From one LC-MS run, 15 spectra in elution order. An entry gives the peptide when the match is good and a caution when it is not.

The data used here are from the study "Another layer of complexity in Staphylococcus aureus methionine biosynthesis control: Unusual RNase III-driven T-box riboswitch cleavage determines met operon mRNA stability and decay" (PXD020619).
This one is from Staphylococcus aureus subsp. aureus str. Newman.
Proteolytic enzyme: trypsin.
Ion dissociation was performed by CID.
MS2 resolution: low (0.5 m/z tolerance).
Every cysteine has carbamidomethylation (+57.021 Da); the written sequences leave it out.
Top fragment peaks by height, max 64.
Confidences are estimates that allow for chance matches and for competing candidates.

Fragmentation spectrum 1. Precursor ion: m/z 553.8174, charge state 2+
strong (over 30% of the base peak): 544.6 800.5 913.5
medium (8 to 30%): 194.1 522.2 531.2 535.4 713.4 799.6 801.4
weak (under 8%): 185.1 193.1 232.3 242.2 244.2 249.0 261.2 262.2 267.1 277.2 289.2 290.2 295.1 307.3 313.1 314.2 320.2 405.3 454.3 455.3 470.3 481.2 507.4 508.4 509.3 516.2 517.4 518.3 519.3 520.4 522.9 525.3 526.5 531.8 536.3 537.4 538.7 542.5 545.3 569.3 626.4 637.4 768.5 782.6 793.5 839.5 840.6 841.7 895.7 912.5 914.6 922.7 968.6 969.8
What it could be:
  LAQSK(+8)TDAVR(+10): 25%
Assigned peaks: 470.3: y4+, 267.1: y2-NH3+, 295.1: b3-H2O+, 519.3: b5-NH3+, 544.6: precursor-H2O++, 520.4: b5-NH3+ 13C

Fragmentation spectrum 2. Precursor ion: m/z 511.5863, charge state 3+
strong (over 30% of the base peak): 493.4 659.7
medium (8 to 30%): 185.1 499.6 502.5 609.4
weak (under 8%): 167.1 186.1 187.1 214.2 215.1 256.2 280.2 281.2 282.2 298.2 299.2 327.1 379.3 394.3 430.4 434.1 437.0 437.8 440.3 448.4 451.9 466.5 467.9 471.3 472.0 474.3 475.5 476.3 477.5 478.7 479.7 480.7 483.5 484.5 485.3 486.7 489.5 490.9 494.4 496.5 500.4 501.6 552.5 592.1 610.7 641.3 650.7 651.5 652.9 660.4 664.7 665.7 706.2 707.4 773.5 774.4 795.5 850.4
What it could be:
  TLTNNDFNEYK(+8)R(+10): 90%
Assigned peaks: 185.1: y1+, 437.8: y6++, 609.4: y9++, 659.7: y10++, 215.1: b2+, 167.1: y1-H2O+, 187.1: a2+

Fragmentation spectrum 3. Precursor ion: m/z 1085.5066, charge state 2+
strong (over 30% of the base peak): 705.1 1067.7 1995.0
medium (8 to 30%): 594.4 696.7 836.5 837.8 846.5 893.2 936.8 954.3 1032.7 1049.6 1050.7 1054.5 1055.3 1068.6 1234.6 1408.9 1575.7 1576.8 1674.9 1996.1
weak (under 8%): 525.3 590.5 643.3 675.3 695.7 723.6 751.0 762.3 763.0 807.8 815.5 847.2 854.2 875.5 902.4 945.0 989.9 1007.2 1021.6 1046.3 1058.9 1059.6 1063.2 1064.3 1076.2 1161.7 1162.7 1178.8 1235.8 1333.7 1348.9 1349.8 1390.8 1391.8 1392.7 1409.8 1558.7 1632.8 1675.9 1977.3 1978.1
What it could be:
  MMSQPADTEEGRIEQYKR as its M+1 isotope: 99%
Assigned peaks: 594.4: y4+, 836.5: y6+, 1049.6: y8+, 1178.8: y9+, 1408.9: y11+, 705.1: y11++, 762.3: y12++, 846.5: y14++, 954.3: y16++, 1333.7: b12+, 1575.7: b14+, 1995.0: b17+, 1032.7: y8-NH3+, 1161.7: y9-NH3+, 1390.8: y11-H2O+, 1674.9: y14-NH3+, 945.0: y16-H2O++, 1558.7: b14-NH3+, 1076.2: precursor-H2O++, 1050.7: y8+ 13C, 1409.8: y11+ 13C, 1675.9: y14-NH3+ 13C, 1996.1: b17+ 13C

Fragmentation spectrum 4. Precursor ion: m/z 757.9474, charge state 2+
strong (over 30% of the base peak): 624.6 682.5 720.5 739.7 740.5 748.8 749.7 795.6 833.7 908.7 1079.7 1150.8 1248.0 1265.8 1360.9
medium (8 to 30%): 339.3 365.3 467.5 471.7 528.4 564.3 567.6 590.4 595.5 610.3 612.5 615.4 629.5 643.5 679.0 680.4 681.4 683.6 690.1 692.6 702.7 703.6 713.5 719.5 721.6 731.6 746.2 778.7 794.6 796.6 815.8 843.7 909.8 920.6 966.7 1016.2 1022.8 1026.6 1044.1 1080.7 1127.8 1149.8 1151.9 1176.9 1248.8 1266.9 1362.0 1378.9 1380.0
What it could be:
  K(+8)LDAGNIISQQAIK(+8): 99%
Assigned peaks: 339.3: y3+, 467.5: y4+, 595.5: y5+, 682.5: y6+, 795.6: y7+, 908.7: y8+, 1022.8: y9+, 1079.7: y10+, 1150.8: y11+, 1265.8: y12+, 1378.9: y13+, 690.1: y13++, 365.3: b3+, 720.5: b7+, 833.7: b8+, 920.6: b9+, 1176.9: b11+, 1360.9: b13+, 590.4: b6-NH3+, 624.6: b12++ or y12-H2O++, 748.8: precursor-H2O++, 683.6: y6+ 13C, 721.6: b7+ 13C, 796.6: y7+ 13C, 909.8: y8+ 13C, 1080.7: y10+ 13C, 1151.9: y11+ 13C, 1266.9: y12+ 13C, 1362.0: b13+ 13C, 1380.0: y13+ 13C

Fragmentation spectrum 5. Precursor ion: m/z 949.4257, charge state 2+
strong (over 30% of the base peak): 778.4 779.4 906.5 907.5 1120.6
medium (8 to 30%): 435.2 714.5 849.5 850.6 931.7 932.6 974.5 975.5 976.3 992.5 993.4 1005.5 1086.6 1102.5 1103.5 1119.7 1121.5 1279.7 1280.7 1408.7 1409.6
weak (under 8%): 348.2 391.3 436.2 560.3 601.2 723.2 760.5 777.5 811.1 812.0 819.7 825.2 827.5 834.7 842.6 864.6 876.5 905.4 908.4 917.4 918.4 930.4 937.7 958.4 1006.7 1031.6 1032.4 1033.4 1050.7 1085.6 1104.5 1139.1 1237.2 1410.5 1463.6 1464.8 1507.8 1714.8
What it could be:
  EFNVECNVGAPM(ox)VSYR(+10): 98%
Assigned peaks: 348.2: y2+, 435.2: y3+, 778.4: y6+, 849.5: y7+, 906.5: y8+, 1005.5: y9+, 1119.7: y10+, 560.3: y10++, 1279.7: y11+, 1408.7: y12+, 1507.8: y13+, 391.3: b3+, 992.5: b8+, 1120.6: b10+, 1463.6: b13+, 760.5: y6-H2O+, 601.2: b5-H2O+, 974.5: b8-H2O+, 1031.6: b9-H2O+, 1032.4: b9-NH3+, 1102.5: b10-H2O+, 1103.5: b10-NH3+, 436.2: y3+ 13C, 907.5: y8+ 13C, 993.4: b8+ 13C, 1006.7: y9+ 13C, 1033.4: b9-NH3+ 13C, 1104.5: b10-NH3+ 13C, 1121.5: b10+ 13C, 1280.7: y11+ 13C, 1409.6: y12+ 13C

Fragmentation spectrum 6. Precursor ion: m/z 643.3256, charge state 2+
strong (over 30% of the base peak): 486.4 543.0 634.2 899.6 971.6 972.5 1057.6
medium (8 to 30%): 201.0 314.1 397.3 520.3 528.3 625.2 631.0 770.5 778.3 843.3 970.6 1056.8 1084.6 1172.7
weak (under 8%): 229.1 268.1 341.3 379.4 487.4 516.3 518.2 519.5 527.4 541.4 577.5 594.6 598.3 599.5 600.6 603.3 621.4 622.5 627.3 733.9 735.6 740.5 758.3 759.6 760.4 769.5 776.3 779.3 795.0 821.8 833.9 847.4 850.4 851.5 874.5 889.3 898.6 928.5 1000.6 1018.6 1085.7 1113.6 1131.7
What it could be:
  IDSAEEIMELK(+8): 99%
Assigned peaks: 268.1: y2+, 397.3: y3+, 528.3: y4+, 770.5: y6+, 899.6: y7+, 970.6: y8+, 1057.6: y9+, 1172.7: y10+, 229.1: b2+, 516.3: b5+, 758.3: b7+, 889.3: b8+, 1018.6: b9+, 1131.7: b10+, 379.4: y3-H2O+, 520.3: y9-H2O++, 627.3: b6-H2O+, 740.5: b7-H2O+, 1000.6: b9-H2O+, 1113.6: b10-H2O+, 634.2: precursor-H2O++

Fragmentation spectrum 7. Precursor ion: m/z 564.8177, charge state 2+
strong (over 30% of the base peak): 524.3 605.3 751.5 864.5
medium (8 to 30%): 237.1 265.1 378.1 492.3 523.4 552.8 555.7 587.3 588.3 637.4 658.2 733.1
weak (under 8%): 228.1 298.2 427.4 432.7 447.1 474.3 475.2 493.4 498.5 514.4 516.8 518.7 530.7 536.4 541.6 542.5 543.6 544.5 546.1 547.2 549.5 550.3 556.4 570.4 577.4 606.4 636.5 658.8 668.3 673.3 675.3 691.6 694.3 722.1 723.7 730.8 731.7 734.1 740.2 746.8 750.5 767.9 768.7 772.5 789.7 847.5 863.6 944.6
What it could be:
  TYLNIPELR(+10): 99%
Assigned peaks: 298.2: y2+, 427.4: y3+, 524.3: y4+, 637.4: y5+, 751.5: y6+, 864.5: y7+, 265.1: b2+, 378.1: b3+, 492.3: b4+, 605.3: b5+, 944.6: b8+, 847.5: y7-NH3+, 474.3: b4-H2O+, 475.2: b4-NH3+, 587.3: b5-H2O+, 588.3: b5-NH3+, 237.1: a2+, 555.7: precursor-H2O++, 493.4: b4+ 13C, 606.4: b5+ 13C

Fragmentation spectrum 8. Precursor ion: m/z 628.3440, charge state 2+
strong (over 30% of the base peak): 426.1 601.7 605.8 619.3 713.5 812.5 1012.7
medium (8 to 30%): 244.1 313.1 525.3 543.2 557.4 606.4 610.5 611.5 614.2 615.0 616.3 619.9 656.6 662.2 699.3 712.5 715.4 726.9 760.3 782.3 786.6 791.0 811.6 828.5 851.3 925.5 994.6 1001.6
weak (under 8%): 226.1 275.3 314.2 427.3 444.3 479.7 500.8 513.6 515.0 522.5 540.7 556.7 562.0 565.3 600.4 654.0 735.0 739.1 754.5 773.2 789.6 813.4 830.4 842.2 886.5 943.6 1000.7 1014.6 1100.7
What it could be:
  NESIVGVMLASK(+8): 99%
Assigned peaks: 426.1: y4+, 557.4: y5+, 713.5: y7+, 812.5: y8+, 1012.7: y10+, 244.1: b2+, 444.3: b4+, 543.2: b5+, 600.4: b6+, 699.3: b7+, 830.4: b8+, 943.6: b9+, 1014.6: b10+, 994.6: y10-H2O+, 226.1: b2-H2O+, 427.3: b4-NH3+, 525.3: b5-H2O+, 313.1: y3+ or b3-H2O+, 925.5: y9+ or b9-H2O+, 619.3: precursor-H2O++

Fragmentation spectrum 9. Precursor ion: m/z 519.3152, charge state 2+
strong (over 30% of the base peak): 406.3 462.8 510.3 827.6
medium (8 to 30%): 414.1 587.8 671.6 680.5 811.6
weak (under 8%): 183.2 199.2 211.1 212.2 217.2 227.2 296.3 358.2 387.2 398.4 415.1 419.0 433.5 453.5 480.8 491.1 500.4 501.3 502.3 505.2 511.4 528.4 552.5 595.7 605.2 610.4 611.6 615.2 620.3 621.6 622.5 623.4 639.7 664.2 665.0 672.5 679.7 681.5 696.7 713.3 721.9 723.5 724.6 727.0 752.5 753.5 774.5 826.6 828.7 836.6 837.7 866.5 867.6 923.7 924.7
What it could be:
  LPFGIGQIGK(+8): 99%
Assigned peaks: 212.2: y2+, 623.4: y6+, 680.5: y7+, 827.6: y8+, 414.1: y8++, 924.7: y9+, 462.8: y9++, 211.1: b2+, 358.2: b3+, 528.4: b5+, 826.6: b8+, 866.5: b9-NH3+, 387.2: a4+, 500.4: a5+, 681.5: y7+ 13C, 828.7: y8+ 13C, 867.6: b9-NH3+ 13C

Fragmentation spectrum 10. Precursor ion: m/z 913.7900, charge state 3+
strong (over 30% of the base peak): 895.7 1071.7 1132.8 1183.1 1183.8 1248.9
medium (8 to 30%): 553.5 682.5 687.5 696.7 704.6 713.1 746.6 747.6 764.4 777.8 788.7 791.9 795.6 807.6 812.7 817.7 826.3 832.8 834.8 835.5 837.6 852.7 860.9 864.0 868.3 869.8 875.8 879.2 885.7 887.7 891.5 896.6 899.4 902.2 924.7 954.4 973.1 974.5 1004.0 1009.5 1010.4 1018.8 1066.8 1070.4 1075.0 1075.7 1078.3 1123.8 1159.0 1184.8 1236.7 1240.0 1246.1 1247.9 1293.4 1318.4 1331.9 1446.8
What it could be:
  NEMTDLQSTHK(+8)DFLFEIEEVGIK(+8): 99%
Assigned peaks: 553.5: y5+, 682.5: y6+, 795.6: y7+, 924.7: y8+, 1071.7: y9+, 1331.9: y11+, 1446.8: y12+, 860.9: y14++, 1018.8: y17++, 1132.8: y19++, 1183.1: y20++, 1248.9: y21++, 973.1: b16++, 1236.7: b21++, 1293.4: b22++, 891.5: a8+

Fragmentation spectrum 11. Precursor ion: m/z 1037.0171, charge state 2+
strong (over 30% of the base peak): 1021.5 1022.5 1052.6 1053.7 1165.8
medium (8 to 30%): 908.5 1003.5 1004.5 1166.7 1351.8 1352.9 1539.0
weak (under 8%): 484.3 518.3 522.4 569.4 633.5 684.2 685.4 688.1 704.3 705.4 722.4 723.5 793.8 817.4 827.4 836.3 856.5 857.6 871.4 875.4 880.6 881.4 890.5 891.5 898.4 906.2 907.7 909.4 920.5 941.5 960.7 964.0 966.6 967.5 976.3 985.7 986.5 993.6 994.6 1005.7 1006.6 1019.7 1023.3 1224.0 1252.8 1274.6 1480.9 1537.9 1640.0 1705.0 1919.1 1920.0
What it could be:
  AFDTTGEWLPQETLDTIK(+8): 99%
Assigned peaks: 484.3: y4+, 827.4: y7+, 1052.6: y9+, 1165.8: y10+, 1351.8: y11+, 1480.9: y12+, 1537.9: y13+, 722.4: b7+, 908.5: b8+, 1021.5: b9+, 1705.0: b15+, 1919.1: b17+, 518.3: b5-H2O+, 704.3: b7-H2O+, 890.5: b8-H2O+, 1003.5: b9-H2O+, 705.4: b7-H2O+ 13C, 909.4: b8+ 13C, 1004.5: b9-H2O+ 13C, 1053.7: y9+ 13C, 1166.7: y10+ 13C, 1352.9: y11+ 13C, 1920.0: b17+ 13C

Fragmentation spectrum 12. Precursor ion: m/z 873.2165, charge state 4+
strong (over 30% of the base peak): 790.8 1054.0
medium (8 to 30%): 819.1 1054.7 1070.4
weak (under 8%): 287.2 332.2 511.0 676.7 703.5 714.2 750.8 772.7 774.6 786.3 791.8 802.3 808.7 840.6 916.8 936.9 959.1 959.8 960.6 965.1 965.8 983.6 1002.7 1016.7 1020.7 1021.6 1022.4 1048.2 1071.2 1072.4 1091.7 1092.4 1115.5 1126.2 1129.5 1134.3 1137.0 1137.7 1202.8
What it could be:
  FALPNAEVMIHQPLGGAQGQATEIEIAANHILK(+8): 99%
Assigned peaks: 703.5: y6+, 774.6: y7+, 965.1: y19++, 1070.4: y21++, 802.3: y23+++, 916.8: y26+++, 959.8: y27+++, 1054.0: y30+++

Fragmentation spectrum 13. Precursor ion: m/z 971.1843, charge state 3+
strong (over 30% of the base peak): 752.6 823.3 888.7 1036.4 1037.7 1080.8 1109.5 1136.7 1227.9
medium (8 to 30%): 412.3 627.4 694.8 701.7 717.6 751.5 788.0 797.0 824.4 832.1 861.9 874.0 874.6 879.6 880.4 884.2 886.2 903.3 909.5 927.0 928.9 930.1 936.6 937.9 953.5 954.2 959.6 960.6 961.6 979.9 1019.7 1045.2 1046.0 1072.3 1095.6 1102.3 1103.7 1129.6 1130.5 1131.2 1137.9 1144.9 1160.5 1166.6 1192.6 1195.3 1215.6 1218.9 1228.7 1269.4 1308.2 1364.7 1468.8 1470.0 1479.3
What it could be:
  ETNIPVFHDDQHGTAIVTLAGLVNALR(+10): 99%
Assigned peaks: 752.6: y7+, 823.3: y8+, 412.3: y8++, 936.6: y9+, 1037.7: y10+, 1136.7: y11+, 930.1: y18++, 1129.6: y21++, 1227.9: y23++, 717.6: b12++, 832.1: b15++, 888.7: b16++, 937.9: b17++, 1045.2: b19++, 1080.8: b20++, 1109.5: b21++, 1215.6: b23++, 1364.7: b26++, 1019.7: y10-H2O+, 879.6: b16-H2O++, 824.4: y8+ 13C, 1137.9: y11+ 13C

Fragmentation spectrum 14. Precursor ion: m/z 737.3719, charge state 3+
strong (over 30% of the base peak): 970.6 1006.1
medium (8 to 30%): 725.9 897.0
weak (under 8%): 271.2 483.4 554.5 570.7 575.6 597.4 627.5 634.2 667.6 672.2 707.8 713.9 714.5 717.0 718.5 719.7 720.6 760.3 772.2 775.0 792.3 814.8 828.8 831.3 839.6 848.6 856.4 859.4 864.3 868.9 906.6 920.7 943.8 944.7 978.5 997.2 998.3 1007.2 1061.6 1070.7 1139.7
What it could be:
  AQAFDEILEGMTNAIQHSVK(+8): 90%
Assigned peaks: 718.5: y13++, 775.0: y14++, 839.6: y15++, 897.0: y16++, 970.6: y17++, 1006.1: y18++, 713.9: y19+++

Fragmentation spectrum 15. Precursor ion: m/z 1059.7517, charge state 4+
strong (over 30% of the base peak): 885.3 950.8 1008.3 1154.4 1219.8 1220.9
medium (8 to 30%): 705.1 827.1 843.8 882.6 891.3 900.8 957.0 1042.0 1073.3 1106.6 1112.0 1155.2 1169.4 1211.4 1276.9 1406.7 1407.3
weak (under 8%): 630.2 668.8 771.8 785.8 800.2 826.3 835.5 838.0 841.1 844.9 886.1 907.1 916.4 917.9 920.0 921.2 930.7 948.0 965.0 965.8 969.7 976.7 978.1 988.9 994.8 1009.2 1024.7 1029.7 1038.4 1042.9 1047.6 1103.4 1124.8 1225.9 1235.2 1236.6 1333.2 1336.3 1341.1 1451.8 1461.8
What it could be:
  EADNTEK(+8)QTVTSLMEIMYEDMPQNLAEQYEIYK(+8)EK(+8): 70%
Assigned peaks: 885.3: y14++, 950.8: y15++, 1154.4: y18++, 1219.8: y19++, 843.8: b15++, 1169.4: b20++, 1106.6: b10-H2O+, 1008.3: y16++ or b9-NH3+